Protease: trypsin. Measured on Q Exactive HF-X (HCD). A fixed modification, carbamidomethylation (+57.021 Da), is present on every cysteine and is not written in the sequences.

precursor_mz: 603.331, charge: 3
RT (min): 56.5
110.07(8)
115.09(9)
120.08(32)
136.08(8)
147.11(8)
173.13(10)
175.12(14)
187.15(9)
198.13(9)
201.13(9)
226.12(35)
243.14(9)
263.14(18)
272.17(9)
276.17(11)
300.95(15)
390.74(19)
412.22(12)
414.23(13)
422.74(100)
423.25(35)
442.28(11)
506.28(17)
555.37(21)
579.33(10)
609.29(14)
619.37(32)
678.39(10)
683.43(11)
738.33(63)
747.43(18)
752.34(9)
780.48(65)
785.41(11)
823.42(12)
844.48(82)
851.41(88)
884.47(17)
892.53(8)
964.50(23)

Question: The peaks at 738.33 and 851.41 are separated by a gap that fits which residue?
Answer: A gap of 113.08 fits leucine or isoleucine (L/I), residue mass 113.08.

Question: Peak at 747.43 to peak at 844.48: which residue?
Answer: Difference 97.05, in line with proline (P) (residue mass 97.05).

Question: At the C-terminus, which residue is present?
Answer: Arginine, i.e. R.

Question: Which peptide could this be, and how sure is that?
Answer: VDAHWEIIPQIM[+15.9949]AIR
Confidence in the match: near certain

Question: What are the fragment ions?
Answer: 175.12 [y1]; 506.28 [y4]; 619.37 [y5]; 747.43 [y6]; 844.48 [y7]; 422.74 [y7++]; 609.29 [b5]; 738.33 [b6]; 851.41 [b7]; 964.50 [b8]; 442.28 [y4-CH4SO]; 555.37 [y5-CH4SO]; 683.43 [y6-CH4SO]; 780.48 [y7-CH4SO]; 390.74 [y7-CH4SO++]; 414.23 [y7-NH3++]; 823.42 [a7]; 198.13 [internal PQ-CO]; 226.12 [internal PQ]; 243.14 [internal EI]; 110.07 [imm H]

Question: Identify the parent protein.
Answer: tRNA-dihydrouridine synthase (MX635_12340, A0AAW8RCL1, Carnobacterium divergens), residues 182 to 196; the same sequence is also encoded elsewhere (other genes: 2).

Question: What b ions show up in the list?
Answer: b5, b6, b7 and b8.